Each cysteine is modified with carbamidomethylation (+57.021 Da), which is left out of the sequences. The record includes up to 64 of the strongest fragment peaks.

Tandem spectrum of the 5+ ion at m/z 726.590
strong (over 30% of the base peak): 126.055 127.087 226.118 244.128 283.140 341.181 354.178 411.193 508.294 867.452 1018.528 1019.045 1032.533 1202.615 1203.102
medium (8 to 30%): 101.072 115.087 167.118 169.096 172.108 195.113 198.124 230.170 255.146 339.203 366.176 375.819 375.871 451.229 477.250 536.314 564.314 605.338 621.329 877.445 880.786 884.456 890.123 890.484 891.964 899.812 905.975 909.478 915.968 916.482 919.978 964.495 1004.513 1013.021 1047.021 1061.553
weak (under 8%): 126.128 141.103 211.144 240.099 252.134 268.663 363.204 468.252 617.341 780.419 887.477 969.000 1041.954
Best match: NPQQPLPPPAGKPQGPPPPPQGGRPHRPPQGQPPQ [90%]
Chemical formula: C162H250N52O44
Calculated mass: 3627.8923 Da
Intensity explained: 46%
Order not shown by the fragments: N1-P9, A10-K12, P13-G15, P20-H26, R27-Q32, P34-Q35
Ions assigned:
244.128 y2
341.181 y3
1004.513 y9
867.452 y16^2
915.968 y17^2
964.495 y18^2
1013.021 y19^2
1061.553 y20^2
1202.615 y23^2
887.477 y26^3
226.118 y2-H2O
451.229 y4-H2O
252.134 int. GPP
283.140 int. PQG
339.203 int. QPL
354.178 int. PQQ
411.193 int. PQGQ
564.314 int. PQQPL
101.072 Q immonium

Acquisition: Organism: Homo sapiens. Sample conditions: material: induced sputum supernatant. Method used for fragmentation: HCD.